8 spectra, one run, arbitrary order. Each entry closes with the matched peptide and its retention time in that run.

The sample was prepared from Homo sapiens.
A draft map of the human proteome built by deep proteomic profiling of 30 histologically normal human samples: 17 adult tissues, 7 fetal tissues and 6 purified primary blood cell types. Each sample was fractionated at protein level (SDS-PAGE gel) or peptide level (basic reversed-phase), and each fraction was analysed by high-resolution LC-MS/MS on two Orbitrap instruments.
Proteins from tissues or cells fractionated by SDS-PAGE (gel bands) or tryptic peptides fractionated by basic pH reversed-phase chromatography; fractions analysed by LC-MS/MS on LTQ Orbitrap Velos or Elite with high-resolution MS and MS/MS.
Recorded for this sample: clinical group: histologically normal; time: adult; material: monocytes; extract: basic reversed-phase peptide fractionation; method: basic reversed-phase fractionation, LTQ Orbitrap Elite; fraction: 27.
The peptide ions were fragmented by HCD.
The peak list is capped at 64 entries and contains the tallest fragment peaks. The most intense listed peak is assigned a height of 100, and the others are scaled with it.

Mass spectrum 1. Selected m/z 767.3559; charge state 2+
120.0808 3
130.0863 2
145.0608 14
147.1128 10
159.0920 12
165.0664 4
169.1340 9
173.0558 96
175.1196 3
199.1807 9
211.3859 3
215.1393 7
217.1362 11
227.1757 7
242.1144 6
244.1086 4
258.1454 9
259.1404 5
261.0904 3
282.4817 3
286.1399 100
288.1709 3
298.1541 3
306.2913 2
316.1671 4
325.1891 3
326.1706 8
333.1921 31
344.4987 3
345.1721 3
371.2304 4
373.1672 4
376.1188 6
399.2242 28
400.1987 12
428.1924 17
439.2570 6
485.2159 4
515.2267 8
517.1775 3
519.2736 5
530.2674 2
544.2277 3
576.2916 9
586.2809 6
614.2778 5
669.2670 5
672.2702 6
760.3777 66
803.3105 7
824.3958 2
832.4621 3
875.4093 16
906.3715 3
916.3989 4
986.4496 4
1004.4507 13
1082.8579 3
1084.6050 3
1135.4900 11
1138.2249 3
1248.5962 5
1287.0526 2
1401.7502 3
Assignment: (carb)-EILMEDPSGWWK
Reliability: very strong
Assignments:
130.09  y1-NH3
145.06  a1
147.11  y1
159.09  Imm-W
173.06  b1
199.18  int. IL-CO
227.18  int. IL
242.11  int. PSG
244.11  int. GW
258.15  a2
261.09  int. ME
286.14  b2
316.17  y2-NH3
333.19  y2
345.17  int. WW-CO
371.23  a3
373.17  int. WW
376.12  int. MED
399.22  b3
428.19  int. PSGW
519.27  y3
530.27  b4
576.29  y4
760.38  y6
875.41  y7
1004.45  y8
1135.49  y9
Eluted at 74.7 min

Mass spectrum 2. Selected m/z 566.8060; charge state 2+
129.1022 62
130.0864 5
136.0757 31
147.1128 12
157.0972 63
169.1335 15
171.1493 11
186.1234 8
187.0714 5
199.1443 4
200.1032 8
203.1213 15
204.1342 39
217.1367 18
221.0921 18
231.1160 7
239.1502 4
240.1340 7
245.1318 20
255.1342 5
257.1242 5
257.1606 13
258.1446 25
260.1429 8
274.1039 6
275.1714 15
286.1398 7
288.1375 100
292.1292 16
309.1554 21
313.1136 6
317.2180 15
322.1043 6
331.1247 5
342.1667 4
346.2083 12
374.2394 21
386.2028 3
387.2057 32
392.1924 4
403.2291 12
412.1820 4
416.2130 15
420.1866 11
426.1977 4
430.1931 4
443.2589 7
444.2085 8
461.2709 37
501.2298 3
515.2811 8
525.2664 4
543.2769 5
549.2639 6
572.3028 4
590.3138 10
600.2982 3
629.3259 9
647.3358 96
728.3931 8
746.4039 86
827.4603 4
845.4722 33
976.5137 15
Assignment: (carb)-LMVVGESGLGK
Reliability: very strong
Assignments:
129.10  a1
130.09  y1-NH3
147.11  y1
157.10  b1
171.15  int. VV-CO
186.12  y2-H2O
187.07  int. GE
199.14  int. VV
203.12  int. MV-CO
204.13  y2
231.12  int. MV
240.13  int. SGL-H2O
258.14  int. SGL
260.14  a2
274.10  int. GES
286.14  int. VGE
288.14  b2
317.22  y3
331.12  int. GESG
374.24  y4
387.21  b3
443.26  y5-H2O
461.27  y5
572.30  y6-H2O
590.31  y6
629.33  y7-H2O
647.34  y7
728.39  y8-H2O
746.40  y8
827.46  y9-H2O
845.47  y9
976.51  y10
Eluted at 58.0 min

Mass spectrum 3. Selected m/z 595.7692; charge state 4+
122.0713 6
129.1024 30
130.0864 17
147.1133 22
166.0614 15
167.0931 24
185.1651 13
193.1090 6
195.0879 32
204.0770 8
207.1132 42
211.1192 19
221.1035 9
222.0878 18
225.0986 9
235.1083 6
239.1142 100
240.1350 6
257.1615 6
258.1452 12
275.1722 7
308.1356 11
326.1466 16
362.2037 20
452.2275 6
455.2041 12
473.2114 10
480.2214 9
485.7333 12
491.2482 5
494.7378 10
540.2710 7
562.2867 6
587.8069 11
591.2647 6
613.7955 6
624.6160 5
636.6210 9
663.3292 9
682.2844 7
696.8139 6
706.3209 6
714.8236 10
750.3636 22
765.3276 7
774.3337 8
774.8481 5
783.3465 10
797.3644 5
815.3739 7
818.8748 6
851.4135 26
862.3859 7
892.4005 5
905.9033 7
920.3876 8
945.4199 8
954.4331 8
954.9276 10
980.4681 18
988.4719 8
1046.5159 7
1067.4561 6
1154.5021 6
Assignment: THSFPSSAHSDTHHTSTAESQK
Reliability: very strong
Assignments:
129.10  y1-H2O
130.09  y1-NH3
147.11  y1
207.11  int. SF-CO
211.12  a2
221.10  b2-H2O
225.10  int. HS
235.11  int. SF
239.11  b2
257.16  y2-H2O
258.15  y2-NH3
275.17  y2
308.14  b3-H2O
326.15  b3
362.20  y3
455.20  b4-H2O
473.21  b4
480.22  int. PSSAH
485.73  y9-H2O(2+)
491.25  y4
494.74  y9(2+)
562.29  y5
591.26  precursor-H2O(4+)
613.80  y11(2+)
636.62  y18(3+)
663.33  y6
696.81  b13(2+)
706.32  y13-NH3(2+)
714.82  y13(2+)
750.36  y7
765.33  b14(2+)
774.33  y14-H2O(2+)
774.85  y14-NH3(2+)
783.35  y14(2+)
797.36  b8-H2O
815.37  b8
818.87  y15(2+)
851.41  y8
862.39  y16(2+)
905.90  y17(2+)
945.42  b18(2+)
954.43  y18(2+)
954.93  y18(2+) iso1
988.47  y9
1154.50  b11
Eluted at 10.1 min

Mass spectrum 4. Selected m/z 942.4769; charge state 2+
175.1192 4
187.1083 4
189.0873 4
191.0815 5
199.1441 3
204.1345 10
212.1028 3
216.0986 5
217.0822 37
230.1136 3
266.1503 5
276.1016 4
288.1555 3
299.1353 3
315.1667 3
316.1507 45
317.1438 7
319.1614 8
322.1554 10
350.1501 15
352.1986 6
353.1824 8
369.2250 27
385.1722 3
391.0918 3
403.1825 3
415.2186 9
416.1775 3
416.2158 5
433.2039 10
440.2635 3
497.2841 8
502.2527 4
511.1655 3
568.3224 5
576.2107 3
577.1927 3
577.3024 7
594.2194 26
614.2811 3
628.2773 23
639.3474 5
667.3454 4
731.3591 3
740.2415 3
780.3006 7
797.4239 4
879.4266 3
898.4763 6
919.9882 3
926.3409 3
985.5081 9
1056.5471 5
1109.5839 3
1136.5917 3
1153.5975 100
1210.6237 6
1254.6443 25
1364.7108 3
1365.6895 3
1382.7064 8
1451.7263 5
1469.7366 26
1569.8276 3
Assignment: SEVVSQTPASTTQAGAPPR
Reliability: very strong
Assignments:
175.12  y1
187.11  int. VS
189.09  a2
199.14  int. VV
212.10  int. QT-H2O
216.10  int. SQ
217.08  b2
230.11  int. QT
266.15  int. APP
288.16  a3
299.14  int. SQT-H2O
315.17  int. VSQ
316.15  b3
317.14  int. SQT
352.20  y3-NH3
369.23  y3
415.22  b4
416.22  int. VSQT
440.26  y4
497.28  y5
502.25  b5
568.32  y6
577.30  y12(2+)
731.36  b7
797.42  y8
898.48  y9
985.51  y10
1056.55  y11
1153.60  y12
1254.64  y13
1365.69  y14-NH3
1382.71  y14
1451.73  y15-H2O
1469.74  y15
Eluted at 17.6 min

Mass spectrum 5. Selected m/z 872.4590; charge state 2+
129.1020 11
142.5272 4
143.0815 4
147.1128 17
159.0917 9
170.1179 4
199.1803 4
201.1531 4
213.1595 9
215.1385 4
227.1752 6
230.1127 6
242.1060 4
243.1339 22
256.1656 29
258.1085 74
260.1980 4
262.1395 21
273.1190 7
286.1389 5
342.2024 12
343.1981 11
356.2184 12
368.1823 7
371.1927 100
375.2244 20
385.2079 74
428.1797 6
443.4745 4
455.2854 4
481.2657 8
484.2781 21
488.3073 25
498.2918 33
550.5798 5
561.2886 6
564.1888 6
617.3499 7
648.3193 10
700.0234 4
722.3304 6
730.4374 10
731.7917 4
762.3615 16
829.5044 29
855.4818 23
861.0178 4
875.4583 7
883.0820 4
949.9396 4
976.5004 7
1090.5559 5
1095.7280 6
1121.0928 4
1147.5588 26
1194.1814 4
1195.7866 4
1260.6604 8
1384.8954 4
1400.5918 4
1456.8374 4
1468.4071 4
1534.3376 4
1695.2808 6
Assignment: (carb)-DVLLLGNTLNSDLADK
Reliability: very strong
Assignments:
129.10  y1-H2O
147.11  y1
199.18  int. LL-CO
213.16  int. VL
215.14  int. TL
227.18  int. LL
230.11  a2
258.11  b2
262.14  y2
273.12  int. GNT
343.20  a3
371.19  b3
484.28  b4
561.29  y5
648.32  y6
762.36  y7
976.50  y9
1147.56  y11
Eluted at 72.4 min

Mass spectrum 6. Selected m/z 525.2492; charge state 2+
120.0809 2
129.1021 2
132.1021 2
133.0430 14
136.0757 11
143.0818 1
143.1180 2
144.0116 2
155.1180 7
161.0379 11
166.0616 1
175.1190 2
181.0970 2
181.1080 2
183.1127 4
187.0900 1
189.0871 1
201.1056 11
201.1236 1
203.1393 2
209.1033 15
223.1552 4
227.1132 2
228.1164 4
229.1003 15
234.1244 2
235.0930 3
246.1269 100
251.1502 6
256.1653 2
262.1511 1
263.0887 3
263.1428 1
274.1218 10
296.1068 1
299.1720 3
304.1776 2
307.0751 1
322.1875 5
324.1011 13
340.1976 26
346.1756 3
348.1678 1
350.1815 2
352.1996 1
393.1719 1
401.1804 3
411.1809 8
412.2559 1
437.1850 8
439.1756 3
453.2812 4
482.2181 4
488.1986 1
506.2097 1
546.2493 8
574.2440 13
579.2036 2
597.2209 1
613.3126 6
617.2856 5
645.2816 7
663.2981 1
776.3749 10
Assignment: C(cam)IYC(cam)IHAL
Reliability: very strong
Assignments:
132.10  y1
133.04  a1
136.08  Imm-Y
181.11  int. HA-CO
203.14  y2
209.10  int. HA
223.16  int. IH-CO
246.13  a2
251.15  int. IH
274.12  b2
296.11  int. YC(cam)-CO
322.19  y3-H2O
324.10  int. YC(cam)
340.20  y3
411.18  int. C(cam)IH
437.19  b3
453.28  y4
482.22  int. C(cam)IHA
574.24  int. YC(cam)IH
579.20  b4-H2O
597.22  b4
613.31  y5
776.37  y6
Eluted at 45.0 min

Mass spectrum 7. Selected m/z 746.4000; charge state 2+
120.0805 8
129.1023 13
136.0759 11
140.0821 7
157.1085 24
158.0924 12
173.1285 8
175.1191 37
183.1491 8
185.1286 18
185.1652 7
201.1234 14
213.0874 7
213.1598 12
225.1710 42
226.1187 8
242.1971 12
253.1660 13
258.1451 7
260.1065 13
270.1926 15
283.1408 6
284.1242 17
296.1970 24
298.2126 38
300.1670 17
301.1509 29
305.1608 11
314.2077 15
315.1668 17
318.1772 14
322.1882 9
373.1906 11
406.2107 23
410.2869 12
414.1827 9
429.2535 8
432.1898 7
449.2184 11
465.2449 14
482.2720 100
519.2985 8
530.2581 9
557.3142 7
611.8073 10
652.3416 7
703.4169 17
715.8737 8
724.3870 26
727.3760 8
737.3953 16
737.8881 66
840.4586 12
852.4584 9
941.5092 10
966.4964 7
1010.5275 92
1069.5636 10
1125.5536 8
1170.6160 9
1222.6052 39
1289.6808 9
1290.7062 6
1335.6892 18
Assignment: RLPDGTSLTQTFR
Reliability: very strong
Assignments:
120.08  Imm-F
157.11  y1-H2O
158.09  y1-NH3
173.13  int. SL-CO
175.12  y1
201.12  int. SL
213.09  int. PD
242.20  a2
253.17  b2-NH3
270.19  b2
305.16  y2-NH3
322.19  y2
406.21  y3-NH3
465.24  b4-NH3
482.27  b4
611.81  y11(2+)
652.34  y5
727.38  b7
737.40  precursor-H2O(2+)
737.89  precursor-NH3(2+)
840.46  b8
852.46  y7
941.51  b9
1010.53  y9
1069.56  b10
1125.55  y10
1170.62  b11
1222.61  y11
1335.69  y12
Eluted at 36.9 min

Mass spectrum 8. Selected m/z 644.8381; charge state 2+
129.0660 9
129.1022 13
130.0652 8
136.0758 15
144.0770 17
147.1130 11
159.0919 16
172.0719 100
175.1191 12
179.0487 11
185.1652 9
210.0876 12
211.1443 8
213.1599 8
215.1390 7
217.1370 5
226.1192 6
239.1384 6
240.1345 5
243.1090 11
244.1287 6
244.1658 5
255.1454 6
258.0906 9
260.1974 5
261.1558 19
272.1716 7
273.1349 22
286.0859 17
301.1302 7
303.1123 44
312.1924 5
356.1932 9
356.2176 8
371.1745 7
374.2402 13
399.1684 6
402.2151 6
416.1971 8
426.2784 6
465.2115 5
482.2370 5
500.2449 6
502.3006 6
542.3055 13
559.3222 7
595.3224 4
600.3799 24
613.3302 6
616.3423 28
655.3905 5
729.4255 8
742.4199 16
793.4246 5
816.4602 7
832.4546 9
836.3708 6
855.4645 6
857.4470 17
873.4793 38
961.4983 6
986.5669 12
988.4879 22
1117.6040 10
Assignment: (carb)-QMLGSLGGQINK
Reliability: very strong
Assignments:
129.10  y1-H2O
144.08  a1
147.11  y1
172.07  b1
243.11  int. GGQ
244.13  y2-NH3
261.16  y2
286.09  b2-NH3
303.11  b2
356.19  int. QIN
374.24  y3
399.17  b3-NH3
416.20  b3
502.30  y4
559.32  y5
616.34  y6
729.43  y7
816.46  y8
855.46  y9-H2O
873.48  y9
986.57  y10
1117.60  y11
Eluted at 50.8 min